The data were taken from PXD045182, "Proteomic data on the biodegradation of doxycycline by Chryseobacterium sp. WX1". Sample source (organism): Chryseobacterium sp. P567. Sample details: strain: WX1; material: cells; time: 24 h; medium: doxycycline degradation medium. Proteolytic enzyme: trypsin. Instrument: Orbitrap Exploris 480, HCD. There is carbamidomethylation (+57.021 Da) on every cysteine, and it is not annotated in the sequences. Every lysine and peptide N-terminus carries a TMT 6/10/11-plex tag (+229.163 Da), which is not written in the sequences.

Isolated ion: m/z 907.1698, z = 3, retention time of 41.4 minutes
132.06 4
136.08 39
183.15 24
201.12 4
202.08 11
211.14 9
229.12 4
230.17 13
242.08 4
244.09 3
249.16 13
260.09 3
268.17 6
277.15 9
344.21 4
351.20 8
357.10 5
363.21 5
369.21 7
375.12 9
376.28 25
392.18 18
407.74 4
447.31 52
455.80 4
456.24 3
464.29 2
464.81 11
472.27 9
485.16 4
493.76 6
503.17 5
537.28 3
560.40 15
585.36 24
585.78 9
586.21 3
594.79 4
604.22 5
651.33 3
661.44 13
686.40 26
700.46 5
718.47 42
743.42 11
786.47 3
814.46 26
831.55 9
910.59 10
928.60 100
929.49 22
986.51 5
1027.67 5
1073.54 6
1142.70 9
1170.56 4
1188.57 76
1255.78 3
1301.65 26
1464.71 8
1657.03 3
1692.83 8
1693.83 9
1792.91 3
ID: NQLTGADGSDIYIDVPIGTIAK (0.99)
Calculated monoisotopic mass: 2718.4846 Da | Share of listed intensity explained: 89% | Cleavages seen: 21 of 21 | Source protein: GTPase Obg (obgE, A0A1Z3VX98) | Measured neutral mass: 2718.488 Da
Labelled peaks: {"928.60": "y7", "1188.57": "b10", "447.31": "y2", "718.47": "y5", "136.08": "Imm-Y", "814.46": "b6", "686.40": "b4", "1301.65": "b11", "376.28": "y1", "585.36": "b3", "183.15": "int(PI-CO)", "929.49": "b7", "392.18": "int(DIY)", "560.40": "y3", "249.16": "int(IY-CO)", "230.17": "cleaved tag", "661.44": "y4", "464.81": "y7²⁺", "743.42": "b5", "910.59": "y7-H2O", "472.27": "b2", "1142.70": "y9", "211.14": "int(PI)", "831.55": "y6", "1693.83": "b14 M+1", "375.12": "int(DGSD)", "277.15": "int(IY)", "1464.71": "b12", "1692.83": "b14", "369.21": "int(PIGT)", "268.17": "int(PIG)", "1073.54": "b9", "1027.67": "y8", "700.46": "y5-H2O", "986.51": "b8", "242.08": "int(DGS-H2O)", "201.12": "int(DI-CO)", "1170.56": "b10-H2O", "344.21": "b1", "229.12": "int(DI)", "455.80": "y7-H2O²⁺", "260.09": "int(DGS)", "244.09": "int(GAD)", "1255.78": "y10", "786.47": "a6"}